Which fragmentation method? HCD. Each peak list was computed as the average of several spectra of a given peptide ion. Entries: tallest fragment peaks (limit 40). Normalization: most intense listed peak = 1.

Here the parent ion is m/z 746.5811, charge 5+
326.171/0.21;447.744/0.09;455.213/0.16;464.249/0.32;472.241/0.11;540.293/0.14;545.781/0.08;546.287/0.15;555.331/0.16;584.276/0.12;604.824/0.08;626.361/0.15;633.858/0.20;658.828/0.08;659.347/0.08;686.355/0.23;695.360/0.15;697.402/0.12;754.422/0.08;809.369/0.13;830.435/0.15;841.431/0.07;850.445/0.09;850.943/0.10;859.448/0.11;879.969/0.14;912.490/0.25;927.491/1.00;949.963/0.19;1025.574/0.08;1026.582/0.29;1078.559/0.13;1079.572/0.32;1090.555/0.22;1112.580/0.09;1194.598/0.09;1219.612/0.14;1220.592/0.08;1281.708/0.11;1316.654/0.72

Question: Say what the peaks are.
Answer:
| m/z | ion |
|---|---|
| 326.171 | internal PVE |
| 447.744 | b11-H2O^2+ |
| 455.213 | internal PVEE |
| 464.249 | y8^2+ |
| 545.781 | y9^2+ |
| 546.287 | y4 |
| 555.331 | b6 |
| 604.824 | b14-H2O^2+ |
| 626.361 | b7 |
| 658.828 | y11^2+ |
| 686.355 | b15-H2O^2+ |
| 695.360 | b15^2+ |
| 697.402 | b8 |
| 754.422 | b9 |
| 830.435 | y7 |
| 850.445 | b18-H2O^2+ |
| 850.943 | b18-NH3^2+ |
| 859.448 | b18^2+ |
| 912.490 | b11 |
| 927.491 | y8 |
| 949.963 | y16^2+ |
| 1025.574 | b12 |
| 1090.555 | y9 |
| 1316.654 | y11 |

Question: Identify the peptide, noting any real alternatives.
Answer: KGGVNVAAGTGISNYINTIPVEEQPEYPGNLELER (near certain)

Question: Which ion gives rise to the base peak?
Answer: m/z 927.491 is due to y8, that is, the last 8 residues (PGNLELER), charge 1+.